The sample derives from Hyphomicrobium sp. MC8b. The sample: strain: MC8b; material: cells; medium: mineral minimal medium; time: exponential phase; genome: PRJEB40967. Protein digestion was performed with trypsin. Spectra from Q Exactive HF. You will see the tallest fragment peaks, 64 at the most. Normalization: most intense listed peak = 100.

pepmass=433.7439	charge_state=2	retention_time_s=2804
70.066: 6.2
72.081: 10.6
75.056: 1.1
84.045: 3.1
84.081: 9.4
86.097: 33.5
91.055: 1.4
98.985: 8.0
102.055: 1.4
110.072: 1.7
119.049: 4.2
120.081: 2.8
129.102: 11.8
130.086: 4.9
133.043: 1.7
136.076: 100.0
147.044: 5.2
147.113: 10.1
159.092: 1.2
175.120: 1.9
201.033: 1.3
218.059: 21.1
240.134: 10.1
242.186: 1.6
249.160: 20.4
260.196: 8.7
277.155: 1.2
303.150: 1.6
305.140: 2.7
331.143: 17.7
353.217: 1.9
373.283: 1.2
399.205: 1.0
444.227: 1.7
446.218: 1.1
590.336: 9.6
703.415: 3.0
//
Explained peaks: y1+ = 147.113 | y2+ = 260.196 | y3+ = 373.283 | y5+ = 590.336 | y6+ = 703.415 | b2+ = 277.155 | y1-H2O+ = 129.102 | y1-NH3+ = 130.086 | y2-H2O+ = 242.186 | a2+ = 249.160 | GC[+57.0215] internal = 218.059 | LGC[+57.0215] internal = 331.143 | LGC[+57.0215]I internal = 444.227 | imm(K-NH3) = 84.081 | imm(L/I) = 86.097 | imm(C(cam)) = 133.043 | imm(Y) = 136.076
Sequence: YLGC[+57.0215]ILK
Reliability: 0.98
Other contenders: none in contention
Modified residues: carbamidomethylation on C4
Formula: C40H67N9O10S
Precursor error: +0.1 ppm
Share of listed intensity explained: 79%
Bonds covered: 5 of 6
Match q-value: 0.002
Neutral mass: 865.473 Da
Stretches of unproven order: G3-C4